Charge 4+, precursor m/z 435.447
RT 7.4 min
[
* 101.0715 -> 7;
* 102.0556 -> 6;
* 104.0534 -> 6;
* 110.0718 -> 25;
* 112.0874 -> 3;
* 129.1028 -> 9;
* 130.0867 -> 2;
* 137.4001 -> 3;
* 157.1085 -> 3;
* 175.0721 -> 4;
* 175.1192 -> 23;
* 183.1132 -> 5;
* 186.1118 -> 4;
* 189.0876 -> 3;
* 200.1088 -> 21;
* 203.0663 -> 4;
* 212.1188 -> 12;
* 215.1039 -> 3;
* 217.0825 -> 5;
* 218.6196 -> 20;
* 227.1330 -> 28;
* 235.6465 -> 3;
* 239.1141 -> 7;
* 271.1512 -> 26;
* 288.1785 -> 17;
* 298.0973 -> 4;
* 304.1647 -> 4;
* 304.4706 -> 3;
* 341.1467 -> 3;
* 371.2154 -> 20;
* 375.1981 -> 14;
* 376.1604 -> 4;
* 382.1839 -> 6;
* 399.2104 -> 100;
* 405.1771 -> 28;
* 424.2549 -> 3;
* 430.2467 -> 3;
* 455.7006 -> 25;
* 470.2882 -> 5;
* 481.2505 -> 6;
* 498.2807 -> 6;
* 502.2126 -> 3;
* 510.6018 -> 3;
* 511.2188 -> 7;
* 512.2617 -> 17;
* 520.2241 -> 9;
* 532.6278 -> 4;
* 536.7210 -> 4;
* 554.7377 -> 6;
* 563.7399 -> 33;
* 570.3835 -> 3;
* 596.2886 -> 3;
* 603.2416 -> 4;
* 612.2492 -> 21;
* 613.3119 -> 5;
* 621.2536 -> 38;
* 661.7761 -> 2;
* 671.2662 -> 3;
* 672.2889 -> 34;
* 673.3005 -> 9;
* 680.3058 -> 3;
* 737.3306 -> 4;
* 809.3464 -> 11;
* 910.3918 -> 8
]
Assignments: 175.1192 -> y1 +R, 304.1647 -> y2 +E, 375.1981 -> y3 +A, 512.2617 -> y4 +H, 672.2889 -> y5 +C[Carbamidomethyl], 809.3464 -> y6 +H, 405.1771 -> y6++, 910.3918 -> y7 +T, 455.7006 -> y7++, 520.2241 -> y8++ +E, 563.7399 -> y9++ +S, 376.1604 -> y9+++, 621.2536 -> y10++ +D, 271.1512 -> b2 +RN, 399.2104 -> b3 +Q, 200.1088 -> b3++, 498.2807 -> b4 +V, 613.3119 -> b5 +D, 157.1085 -> y1-H2O, 511.2188 -> y8-H2O++, 554.7377 -> y9-H2O++, 612.2492 -> y10-H2O++, 661.7761 -> y11-H2O++, 382.1839 -> b3-NH3, 481.2505 -> b4-NH3, 371.2154 -> a3, 175.0721 -> internal DS-CO, 189.0876 -> internal SE-CO, 203.0663 -> internal DS, 215.1039 -> internal VD, 217.0825 -> internal SE, 239.1141 -> internal TH, 298.0973 -> internal HC[Carbamidomethyl], 101.0715 -> imm. Q, 102.0556 -> imm. E, 110.0718 -> imm. H, 112.0874 -> imm. R-NH3
Call: RNQVDSETHC[Carbamidomethyl]HAER
Confidence in the match: 0.99
Could also be: n/a
Modified residues: carbamidomethylation on C10
Calculated mass: 1737.7601 Da
Intensity explained: 77%
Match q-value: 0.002
Source protein: DNA dC->dU-editing enzyme APOBEC-3C (APOBEC3C, Q9NRW3)
Position in protein: 56-69
Peptide ends: one end was not made by the enzyme
Order not shown by the fragments: R1-N2

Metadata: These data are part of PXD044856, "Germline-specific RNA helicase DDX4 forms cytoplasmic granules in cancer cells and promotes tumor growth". Species of origin: Homo sapiens. Immunoprecipitation with anti-DDX4 or control IgG; peptides separated on a 15 cm C18 nano-column with a 40 min gradient on Easy-nLC1200 coupled to Q Exactive HF, data-dependent top-10 HCD. Sample details: treatment: anti-DDX4 immunoprecipitation; extract: immunoprecipitate. Digestion was done with trypsin. Peptide fragmentation: HCD.